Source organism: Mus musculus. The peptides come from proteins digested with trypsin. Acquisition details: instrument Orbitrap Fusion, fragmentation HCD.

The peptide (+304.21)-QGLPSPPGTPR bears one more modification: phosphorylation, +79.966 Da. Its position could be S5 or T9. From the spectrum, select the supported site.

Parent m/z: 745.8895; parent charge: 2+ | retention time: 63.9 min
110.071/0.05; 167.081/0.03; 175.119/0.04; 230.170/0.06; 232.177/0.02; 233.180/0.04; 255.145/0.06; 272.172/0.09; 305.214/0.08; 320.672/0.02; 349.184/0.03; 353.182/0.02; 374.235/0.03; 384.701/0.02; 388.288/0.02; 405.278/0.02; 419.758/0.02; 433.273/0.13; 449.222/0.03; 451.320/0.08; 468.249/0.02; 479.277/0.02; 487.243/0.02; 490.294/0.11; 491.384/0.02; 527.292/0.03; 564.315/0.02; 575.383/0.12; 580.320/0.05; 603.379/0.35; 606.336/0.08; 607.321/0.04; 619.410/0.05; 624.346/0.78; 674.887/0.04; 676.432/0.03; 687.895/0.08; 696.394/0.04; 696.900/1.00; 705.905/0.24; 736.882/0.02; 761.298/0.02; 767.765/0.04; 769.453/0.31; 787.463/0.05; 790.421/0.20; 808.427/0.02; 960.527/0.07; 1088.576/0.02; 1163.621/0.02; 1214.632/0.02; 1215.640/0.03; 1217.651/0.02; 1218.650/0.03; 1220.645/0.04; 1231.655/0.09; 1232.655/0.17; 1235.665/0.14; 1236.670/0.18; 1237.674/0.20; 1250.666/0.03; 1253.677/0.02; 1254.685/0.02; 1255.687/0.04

S5 carries the modification: (+304.21)-QGLPS(+79.97)PPGTPR. S5 accounts for y5 at 527.292 and y6 at 624.346, which T9 cannot do.

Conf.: 99%
Marked peaks:
y1: 175.12
y2-17: 255.15
y2: 272.17
whole tag: 305.21
internal PPGT: 353.18
a1: 405.28
b1: 433.27
b2: 490.29
y5: 527.29
a3: 575.38
b3: 603.38
y6-18: 606.34
y6-17: 607.32
y6: 624.35
precursor-98(2+): 696.90
precursor-18(2+): 736.88
b5-98: 769.45
y8-98: 790.42
y10-98: 960.53